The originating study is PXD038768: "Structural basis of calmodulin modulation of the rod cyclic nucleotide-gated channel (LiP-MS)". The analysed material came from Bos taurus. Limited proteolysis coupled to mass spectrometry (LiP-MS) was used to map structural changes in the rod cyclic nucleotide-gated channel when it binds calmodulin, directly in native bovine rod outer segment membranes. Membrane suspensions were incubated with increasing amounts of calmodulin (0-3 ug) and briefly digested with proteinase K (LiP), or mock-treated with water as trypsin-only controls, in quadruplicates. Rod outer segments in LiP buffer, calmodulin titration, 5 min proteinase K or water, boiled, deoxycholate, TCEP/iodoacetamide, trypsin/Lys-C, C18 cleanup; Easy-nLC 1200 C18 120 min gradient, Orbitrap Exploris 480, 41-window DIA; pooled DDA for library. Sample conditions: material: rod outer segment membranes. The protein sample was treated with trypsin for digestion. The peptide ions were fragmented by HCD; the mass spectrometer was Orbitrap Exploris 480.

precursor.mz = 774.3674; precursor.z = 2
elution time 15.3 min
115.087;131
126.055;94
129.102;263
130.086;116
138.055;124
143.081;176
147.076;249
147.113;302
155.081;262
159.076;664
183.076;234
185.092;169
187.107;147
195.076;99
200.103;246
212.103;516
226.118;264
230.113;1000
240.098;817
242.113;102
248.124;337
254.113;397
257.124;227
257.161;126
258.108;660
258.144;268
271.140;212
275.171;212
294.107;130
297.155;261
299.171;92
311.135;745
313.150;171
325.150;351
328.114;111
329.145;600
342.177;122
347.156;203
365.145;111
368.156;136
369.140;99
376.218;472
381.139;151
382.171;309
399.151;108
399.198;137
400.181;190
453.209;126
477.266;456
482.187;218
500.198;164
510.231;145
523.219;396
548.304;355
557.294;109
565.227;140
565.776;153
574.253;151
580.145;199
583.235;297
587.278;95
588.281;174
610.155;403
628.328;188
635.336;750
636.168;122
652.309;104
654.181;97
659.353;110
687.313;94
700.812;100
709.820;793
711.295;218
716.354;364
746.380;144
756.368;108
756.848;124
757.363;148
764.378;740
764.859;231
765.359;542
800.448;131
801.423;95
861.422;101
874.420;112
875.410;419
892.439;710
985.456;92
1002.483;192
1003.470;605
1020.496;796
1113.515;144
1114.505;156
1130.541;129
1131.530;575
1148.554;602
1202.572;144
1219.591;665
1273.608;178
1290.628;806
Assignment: E[Carbamidomethyl]AAAQQQESATTQK (35%) / [Carbamidomethyl]-EAAAQQQESATTQK (25%)
Localization is not certain.
Measured neutral mass: 1546.720 Da
Fragment ions (top candidate): 115.087 int(AA-CO) | 129.102 y1-H2O | 130.086 y1-NH3 | 143.081 int(AA) | 147.113 y1 | 159.076 a1 | 200.103 int(AQ) | 230.113 a2 | 240.098 b2-H2O | 257.124 int(QQ) | 257.161 y2-H2O | 258.108 b2 | 258.144 y2-NH3 | 271.140 int(AAQ) | 275.171 y2 | 311.135 b3-H2O | 329.145 b3 | 342.177 int(AAAQ) | 376.218 y3 | 382.171 b4-H2O | 399.198 int(AAQQ) | 400.181 b4 | 477.266 y4 | 510.231 b5-H2O | 548.304 y5 | 565.776 y10-H2O(2+) | 635.336 y6 | 764.378 y7 | 765.359 precursor-H2O(2+) | 874.420 y8-H2O | 875.410 y8-NH3 | 892.439 y8 | 1002.483 y9-H2O | 1003.470 y9-NH3 | 1020.496 y9 | 1130.541 y10-H2O | 1131.530 y10-NH3 | 1148.554 y10 | 1202.572 y11-NH3 | 1219.591 y11 | 1273.608 y12-NH3 | 1290.628 y12